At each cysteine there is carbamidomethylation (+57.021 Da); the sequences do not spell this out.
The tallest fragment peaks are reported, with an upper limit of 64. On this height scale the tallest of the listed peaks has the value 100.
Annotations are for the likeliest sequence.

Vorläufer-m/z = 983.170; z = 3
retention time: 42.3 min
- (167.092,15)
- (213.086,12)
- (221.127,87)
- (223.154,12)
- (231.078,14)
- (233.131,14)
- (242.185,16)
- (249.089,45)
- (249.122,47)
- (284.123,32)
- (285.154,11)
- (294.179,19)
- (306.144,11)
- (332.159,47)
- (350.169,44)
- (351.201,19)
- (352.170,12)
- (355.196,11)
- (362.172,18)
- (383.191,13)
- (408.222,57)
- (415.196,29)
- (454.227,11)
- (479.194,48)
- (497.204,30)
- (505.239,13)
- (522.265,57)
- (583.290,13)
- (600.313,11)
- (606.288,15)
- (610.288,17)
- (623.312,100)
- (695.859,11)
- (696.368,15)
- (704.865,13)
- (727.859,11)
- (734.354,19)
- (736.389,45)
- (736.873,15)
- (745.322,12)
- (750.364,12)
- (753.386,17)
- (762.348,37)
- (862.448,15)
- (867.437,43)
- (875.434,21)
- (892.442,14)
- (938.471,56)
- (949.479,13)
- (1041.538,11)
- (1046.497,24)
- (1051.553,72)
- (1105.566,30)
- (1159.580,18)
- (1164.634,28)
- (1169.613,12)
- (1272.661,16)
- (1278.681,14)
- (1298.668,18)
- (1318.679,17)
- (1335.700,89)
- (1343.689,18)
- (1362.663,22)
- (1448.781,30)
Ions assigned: y2 +FK 294.179; y3 +G 351.201; y4 +G 408.222; y5 +N 522.265; y6 +T 623.312; y7 +I 736.389; y8 +M 867.437; y9 +A 938.471; y10 +L 1051.553; y11 +I 1164.634; y12 +N 1278.681; y13 +G 1335.700; y14 +I 1448.781; y22^2+ 1105.566; y23^2+ +K 1169.613; b2 +TF 249.122; b3 +T 350.169; b4 +M(ox) 497.204; b5 +I 610.288; b13 1362.663; b14^2+ +H 750.364; b17^2+ +IGN 892.442; y5-NH3 505.239; y6-NH3 606.288; y13-NH3 1318.679; b3-H2O 332.159; b4-H2O 479.194; b13-CH4SO 1298.668; a2 221.127; internal-PD 213.086; internal-TM(ox)-H2O 231.078; internal-IK 242.185; internal-TM(ox) 249.089; internal-PDA 284.123; internal-VAN 285.154; internal-TM(ox)I 362.172; internal-PDAV 383.191; internal-PDAVA 454.227
Putative IDs:
* TFTM(ox)IKPDAVANGHIGNILAMITNGGFK (0.99)
Mods: oxidation on M4 | Molecular formula: C131H211N35O38S2 | Calculated monoisotopic mass: 2946.5096 Da | Share of listed intensity explained: 76% | Bonds covered: 19 of 27 | Observed mass: 2946.488 Da

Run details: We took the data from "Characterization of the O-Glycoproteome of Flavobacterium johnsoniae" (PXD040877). Material from Flavobacterium johnsoniae UW101 was analysed. The sample: strain: UW101; material: soluble fraction; extract: SDS-PAGE gel bands, trypsin digest. Digestion was done with trypsin. The spectra were recorded on Orbitrap Fusion Lumos.